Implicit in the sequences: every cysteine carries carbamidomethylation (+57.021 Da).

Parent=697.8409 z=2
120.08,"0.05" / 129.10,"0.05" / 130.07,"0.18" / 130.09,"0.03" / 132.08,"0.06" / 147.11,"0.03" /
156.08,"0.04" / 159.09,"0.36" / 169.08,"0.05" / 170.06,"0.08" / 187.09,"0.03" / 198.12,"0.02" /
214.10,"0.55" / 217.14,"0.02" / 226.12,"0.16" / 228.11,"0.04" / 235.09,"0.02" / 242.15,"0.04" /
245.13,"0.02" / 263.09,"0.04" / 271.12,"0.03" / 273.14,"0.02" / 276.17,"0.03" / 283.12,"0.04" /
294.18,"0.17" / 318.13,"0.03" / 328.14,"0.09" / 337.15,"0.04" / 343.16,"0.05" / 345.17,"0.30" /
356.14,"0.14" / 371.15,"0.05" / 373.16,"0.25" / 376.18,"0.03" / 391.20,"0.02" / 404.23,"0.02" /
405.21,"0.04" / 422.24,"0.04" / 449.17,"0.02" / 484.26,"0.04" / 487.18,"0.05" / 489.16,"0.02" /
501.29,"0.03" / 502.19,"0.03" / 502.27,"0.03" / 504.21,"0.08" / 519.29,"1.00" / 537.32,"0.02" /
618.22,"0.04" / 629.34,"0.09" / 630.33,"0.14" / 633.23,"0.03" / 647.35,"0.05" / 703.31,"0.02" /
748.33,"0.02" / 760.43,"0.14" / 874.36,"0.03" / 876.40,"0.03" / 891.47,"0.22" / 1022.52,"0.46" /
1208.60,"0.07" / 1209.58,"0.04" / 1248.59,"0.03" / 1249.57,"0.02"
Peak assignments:
120.08: immonium F
129.10: y1-H2O
130.09: y1-NH3
147.11: y1
159.09: immonium W
198.12: int(QP-CO)
217.14: int(ML-CO)
226.12: int(QP)
235.09: int(MM-CO)
242.15: int(LQ)
245.13: int(ML)
263.09: int(MM)
276.17: y2-H2O
294.18: y2
318.13: int(WM)
345.17: a2
373.16: b2
404.23: y3-H2O
405.21: y3-NH3
422.24: y3
449.17: int(WMM)
502.27: y4-NH3
504.21: b3
519.29: y4
630.33: y5-NH3
647.35: y5
748.33: b5
760.43: y6
876.40: b6
891.47: y7
1022.52: y8
1208.60: y9
Top hit: WWMMLQPQFK
Estimated confidence: very strong, 99%
Formula: C68H95N15O13S2; Mass error: -0.2 ppm; Explained intensity: 66%; Bond coverage: 9 of 9; Source protein: CMP-N-acetylneuraminate-beta-galactosamide-alpha-2,3-sialyltransferase 2 (ST3GAL2, Q16842); Location: 111-120; Neutral mass: 1393.667 Da; Residues whose order the peaks leave open: none

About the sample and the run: The sample under study is from Homo sapiens. The protein sample was treated with trypsin for digestion. Fragmented using HCD.